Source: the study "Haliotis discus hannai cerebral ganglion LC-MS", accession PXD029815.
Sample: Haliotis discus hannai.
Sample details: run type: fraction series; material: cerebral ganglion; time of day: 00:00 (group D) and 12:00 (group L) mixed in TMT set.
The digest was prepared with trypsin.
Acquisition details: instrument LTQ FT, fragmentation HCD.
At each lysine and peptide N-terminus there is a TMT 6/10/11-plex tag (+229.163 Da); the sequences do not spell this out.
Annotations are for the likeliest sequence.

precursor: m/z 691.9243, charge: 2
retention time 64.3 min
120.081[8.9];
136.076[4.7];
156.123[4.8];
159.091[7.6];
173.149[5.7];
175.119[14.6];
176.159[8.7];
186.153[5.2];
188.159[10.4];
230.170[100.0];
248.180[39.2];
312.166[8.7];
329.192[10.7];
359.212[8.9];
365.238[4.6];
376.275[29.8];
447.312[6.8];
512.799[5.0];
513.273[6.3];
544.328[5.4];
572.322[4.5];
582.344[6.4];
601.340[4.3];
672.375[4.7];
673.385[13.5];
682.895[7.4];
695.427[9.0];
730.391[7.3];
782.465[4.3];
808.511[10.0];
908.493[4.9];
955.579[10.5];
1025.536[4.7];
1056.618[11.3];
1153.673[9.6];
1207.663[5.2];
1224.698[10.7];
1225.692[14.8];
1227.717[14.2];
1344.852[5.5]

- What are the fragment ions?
  - 175.119: y1 +R
- 329.192: y3 +PG
- 1056.618: y10
- 582.344: b4
- 695.427: b5 +I
- 808.511: b6 +I
- 955.579: b7 +F
- 312.166: y3-NH3
- 120.081: immonium F
- 230.170: intact tag

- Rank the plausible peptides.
  PPASIIFVPGR
Match probability: 99%

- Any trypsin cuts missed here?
  The peptide contains none.

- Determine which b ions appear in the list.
  b4, b5, b6 and b7.

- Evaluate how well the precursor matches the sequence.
  The theoretical m/z is 691.9215, which gives an error of +4.0 ppm.